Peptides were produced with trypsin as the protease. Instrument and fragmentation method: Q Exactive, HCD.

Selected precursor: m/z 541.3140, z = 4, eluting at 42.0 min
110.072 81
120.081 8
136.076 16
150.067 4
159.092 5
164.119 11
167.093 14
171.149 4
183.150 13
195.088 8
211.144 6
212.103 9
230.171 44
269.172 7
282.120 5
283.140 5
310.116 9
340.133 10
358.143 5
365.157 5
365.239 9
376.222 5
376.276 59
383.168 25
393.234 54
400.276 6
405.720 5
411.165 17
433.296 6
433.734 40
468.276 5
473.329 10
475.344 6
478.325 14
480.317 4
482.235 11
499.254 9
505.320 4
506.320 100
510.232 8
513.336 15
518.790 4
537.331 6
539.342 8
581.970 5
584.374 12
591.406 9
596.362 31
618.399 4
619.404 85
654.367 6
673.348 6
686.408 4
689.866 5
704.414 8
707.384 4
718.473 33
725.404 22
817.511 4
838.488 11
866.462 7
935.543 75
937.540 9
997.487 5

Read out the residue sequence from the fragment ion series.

Precursor m/z 541.3140 at 4+ works out to 2161.227 Da neutral mass.

y fragments, read from the C-terminus, starting with one water and one proton (19.018):
y1 376.276: +357.258 = K(+229.16)
y2 539.342: +163.066 = Y
y3 596.362: +57.020 = G
y4 725.404: +129.042 = E
y5 838.488: +113.084 = L/I
y6 935.543: +97.055 = P
What is left from the last y ion to MH+: 1226.69 = an unresolved gap

Here is the b series, read from the N-terminus and starting from a proton (1.007):
b1 393.234: +392.227 = Y with the terminal +229.16
b2 506.320: +113.086 = L/I
b3 619.404: +113.084 = L/I
b4 718.473: +99.069 = V

From b 718.473, y 935.543 and the neutral mass: 509.23 = an unresolved gap

What the steps support is (tmt)-YLLV<gap 509.23>PLEGYK(tmt); they leave the rest open. Mass does not tell L from I, so L stands for either.

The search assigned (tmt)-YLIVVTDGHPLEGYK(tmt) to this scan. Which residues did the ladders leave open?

The gap of 509.23 is VTDGH, calculated 509.223.
Total: 2161.219 Da calculated, 2161.227 Da from the precursor.

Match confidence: 0.99
Peak labels:
ion	m/z
Imm-H	110.072
Imm-Y	136.076
internal-GH-28	167.093
internal-PL-28	183.150
internal-GH	195.088
internal-PL	211.144
cleaved tag	230.171
internal-DGH	310.116
a1	365.239
y1	376.276
b1	393.234
internal-TDGH	411.165
y6^2+	468.276
a2	478.325
b2	506.320
y2	539.342
a3	591.406
y3	596.362
b3	619.404
y10^2+	673.348
b4	718.473
y4	725.404
y5	838.488
y6	935.543